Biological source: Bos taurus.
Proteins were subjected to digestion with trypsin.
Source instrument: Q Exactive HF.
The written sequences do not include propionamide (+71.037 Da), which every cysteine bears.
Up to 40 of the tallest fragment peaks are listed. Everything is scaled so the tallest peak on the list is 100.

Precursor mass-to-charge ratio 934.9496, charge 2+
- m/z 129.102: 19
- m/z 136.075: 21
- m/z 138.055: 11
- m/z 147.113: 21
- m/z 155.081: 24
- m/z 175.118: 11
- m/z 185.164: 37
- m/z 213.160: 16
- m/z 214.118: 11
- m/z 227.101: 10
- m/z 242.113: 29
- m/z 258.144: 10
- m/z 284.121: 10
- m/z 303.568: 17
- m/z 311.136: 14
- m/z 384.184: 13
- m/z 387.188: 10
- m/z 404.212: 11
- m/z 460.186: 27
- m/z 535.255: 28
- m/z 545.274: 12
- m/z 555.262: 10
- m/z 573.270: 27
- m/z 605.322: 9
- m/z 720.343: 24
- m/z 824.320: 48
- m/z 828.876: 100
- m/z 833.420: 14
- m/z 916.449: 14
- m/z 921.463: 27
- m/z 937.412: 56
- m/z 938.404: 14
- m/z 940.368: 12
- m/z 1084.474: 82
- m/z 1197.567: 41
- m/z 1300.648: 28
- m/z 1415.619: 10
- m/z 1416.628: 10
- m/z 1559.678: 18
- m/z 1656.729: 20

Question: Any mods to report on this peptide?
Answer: No, none to report.

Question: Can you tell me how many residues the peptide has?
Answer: Residues: 16.

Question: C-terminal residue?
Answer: K, lysine.

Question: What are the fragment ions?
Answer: {"129.102": "y1-H2O", "147.113": "y1", "155.081": "internal-PG", "185.164": "a2", "213.160": "b2", "242.113": "internal-PGS", "258.144": "y2-H2O", "387.188": "y3-NH3", "404.212": "y3", "460.186": "internal-PGSSM", "535.255": "y4", "573.270": "internal-PGSSML", "824.320": "y6", "828.876": "y14^2+", "937.412": "y7", "1084.474": "y8", "1197.567": "y9", "1415.619": "y11", "1416.628": "y11 isotope", "1559.678": "y13", "1656.729": "y14"}

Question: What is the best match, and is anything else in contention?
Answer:
* VLPGSSMLFLCDMQEK - almost certain, 99%

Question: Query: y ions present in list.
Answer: y1, y3, y4, y6, y7, y8, y9, y11, y13 and y14.

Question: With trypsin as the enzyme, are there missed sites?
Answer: No, none.

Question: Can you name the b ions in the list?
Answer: b2.

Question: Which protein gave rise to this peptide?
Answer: Isochorismatase domain-containing protein 2 (ISOC2, Q32KX0), residues 11 to 26.